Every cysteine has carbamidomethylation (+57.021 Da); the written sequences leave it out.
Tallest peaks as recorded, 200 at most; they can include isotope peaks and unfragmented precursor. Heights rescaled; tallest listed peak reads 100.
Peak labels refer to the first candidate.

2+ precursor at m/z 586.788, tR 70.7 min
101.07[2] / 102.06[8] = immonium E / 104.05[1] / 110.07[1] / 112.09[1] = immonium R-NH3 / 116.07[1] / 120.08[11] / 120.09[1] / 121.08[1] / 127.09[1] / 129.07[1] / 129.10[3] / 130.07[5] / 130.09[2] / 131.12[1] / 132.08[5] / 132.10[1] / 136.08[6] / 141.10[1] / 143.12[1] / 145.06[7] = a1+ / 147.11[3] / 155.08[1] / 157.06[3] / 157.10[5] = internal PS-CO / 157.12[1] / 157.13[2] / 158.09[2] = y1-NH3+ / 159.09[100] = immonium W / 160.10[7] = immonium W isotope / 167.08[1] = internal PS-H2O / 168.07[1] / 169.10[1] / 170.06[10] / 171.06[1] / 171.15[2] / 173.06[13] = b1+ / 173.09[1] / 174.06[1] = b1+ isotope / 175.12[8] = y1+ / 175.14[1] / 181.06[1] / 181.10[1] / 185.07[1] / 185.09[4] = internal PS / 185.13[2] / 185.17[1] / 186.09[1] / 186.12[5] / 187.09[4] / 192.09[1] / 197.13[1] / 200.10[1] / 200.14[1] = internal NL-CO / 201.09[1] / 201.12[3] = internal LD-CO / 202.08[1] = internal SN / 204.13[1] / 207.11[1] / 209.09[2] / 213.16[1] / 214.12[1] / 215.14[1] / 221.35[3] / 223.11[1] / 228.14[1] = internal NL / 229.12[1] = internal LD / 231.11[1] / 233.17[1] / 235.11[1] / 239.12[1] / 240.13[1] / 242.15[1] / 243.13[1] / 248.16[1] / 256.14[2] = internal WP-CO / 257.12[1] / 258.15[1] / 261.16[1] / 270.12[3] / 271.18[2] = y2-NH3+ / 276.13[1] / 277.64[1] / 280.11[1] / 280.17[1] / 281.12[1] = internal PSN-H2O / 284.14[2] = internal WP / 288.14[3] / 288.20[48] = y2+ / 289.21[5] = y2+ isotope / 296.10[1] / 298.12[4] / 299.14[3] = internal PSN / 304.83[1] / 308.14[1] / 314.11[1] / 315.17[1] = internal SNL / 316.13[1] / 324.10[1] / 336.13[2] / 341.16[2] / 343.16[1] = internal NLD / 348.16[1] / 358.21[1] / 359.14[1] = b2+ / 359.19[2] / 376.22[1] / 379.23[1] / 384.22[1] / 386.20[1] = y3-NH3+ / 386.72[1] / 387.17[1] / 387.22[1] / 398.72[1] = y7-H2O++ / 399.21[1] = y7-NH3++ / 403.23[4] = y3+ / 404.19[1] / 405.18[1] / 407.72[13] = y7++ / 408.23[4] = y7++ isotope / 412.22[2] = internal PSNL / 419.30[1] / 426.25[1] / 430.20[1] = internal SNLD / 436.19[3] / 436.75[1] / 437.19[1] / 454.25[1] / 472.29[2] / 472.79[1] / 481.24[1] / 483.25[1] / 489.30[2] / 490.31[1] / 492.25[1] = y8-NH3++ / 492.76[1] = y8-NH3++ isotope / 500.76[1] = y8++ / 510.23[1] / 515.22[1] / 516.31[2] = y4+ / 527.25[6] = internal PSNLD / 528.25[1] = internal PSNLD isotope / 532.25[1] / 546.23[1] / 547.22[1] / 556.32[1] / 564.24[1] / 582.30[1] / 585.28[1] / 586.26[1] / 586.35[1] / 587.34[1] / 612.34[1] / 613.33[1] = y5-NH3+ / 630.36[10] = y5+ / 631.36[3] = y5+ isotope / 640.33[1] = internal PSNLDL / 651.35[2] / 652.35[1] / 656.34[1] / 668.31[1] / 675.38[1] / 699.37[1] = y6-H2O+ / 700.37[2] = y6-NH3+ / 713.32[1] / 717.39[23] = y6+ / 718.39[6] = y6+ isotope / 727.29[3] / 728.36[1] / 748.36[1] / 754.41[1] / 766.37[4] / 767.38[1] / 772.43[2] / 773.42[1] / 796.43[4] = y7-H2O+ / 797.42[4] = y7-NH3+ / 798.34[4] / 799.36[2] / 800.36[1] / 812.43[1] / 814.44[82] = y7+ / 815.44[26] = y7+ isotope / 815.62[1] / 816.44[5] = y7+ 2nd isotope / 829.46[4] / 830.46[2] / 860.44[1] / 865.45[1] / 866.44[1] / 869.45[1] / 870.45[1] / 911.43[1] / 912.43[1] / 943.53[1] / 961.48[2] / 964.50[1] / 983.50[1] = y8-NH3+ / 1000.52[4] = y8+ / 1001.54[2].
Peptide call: (+43.01)-EWPSNLDLR
How sure: high, 99%
PTMs: carbamylation on the N-terminus
Molecular formula: C51H77N15O17
Monoisotopic mass: 1171.5622 Da
Backbone bonds with an ion: 8 of 8
Source protein: Carbamoyl-phosphate synthase [ammonia], mitochondrial (CPS1, P31327)
Protein positions: 832-840
Organism: Homo sapiens
Residues the ladder does not order: none

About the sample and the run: Sample origin: Homo sapiens. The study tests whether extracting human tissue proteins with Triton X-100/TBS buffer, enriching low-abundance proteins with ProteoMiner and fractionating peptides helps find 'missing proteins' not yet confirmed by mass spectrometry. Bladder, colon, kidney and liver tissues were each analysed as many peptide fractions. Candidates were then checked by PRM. Sample conditions: material: liver tissue; method: LC-MS/MS, Q Exactive HF. The peptides result from digestion with trypsin. Fragmentation was done with HCD.